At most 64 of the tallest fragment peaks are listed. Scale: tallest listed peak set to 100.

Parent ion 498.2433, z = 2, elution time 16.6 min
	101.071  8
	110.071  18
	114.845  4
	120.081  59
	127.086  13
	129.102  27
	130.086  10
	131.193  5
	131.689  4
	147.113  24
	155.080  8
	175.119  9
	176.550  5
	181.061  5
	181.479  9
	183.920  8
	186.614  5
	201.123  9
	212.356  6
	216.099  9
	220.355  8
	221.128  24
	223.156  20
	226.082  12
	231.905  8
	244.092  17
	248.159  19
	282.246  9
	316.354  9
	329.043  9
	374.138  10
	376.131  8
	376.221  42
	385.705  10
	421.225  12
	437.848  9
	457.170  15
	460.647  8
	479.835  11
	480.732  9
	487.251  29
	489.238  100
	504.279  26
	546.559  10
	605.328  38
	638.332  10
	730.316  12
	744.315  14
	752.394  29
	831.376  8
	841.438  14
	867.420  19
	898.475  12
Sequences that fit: {"QDFTQGATK": "almost certain"}
Modifications: none | Elemental formula: C42H66N12O16 | Calculated monoisotopic mass: 994.4720 Da | Error: +0.1 ppm | Neutral mass: 994.472 Da | Order not shown by the fragments: G6-A7
Assigned peaks: 489.238 is precursor-H2O 2+; 120.081 is immonium F; 376.221 is y4; 605.328 is y6; 752.394 is y7; 487.251 is y5-NH3; 129.102 is y1-H2O; 504.279 is y5; 147.113 is y1; 248.159 is y2; 867.420 is y8; 244.092 is b2; 730.316 is b7-H2O; 226.082 is b2-H2O; 130.086 is y1-NH3; 374.138 is b3-NH3; 216.099 is a2; 831.376 is b8-H2O; 101.071 is a1

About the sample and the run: Sample conditions: run type: standard. The fragments were produced by HCD. Source: synthetic peptides.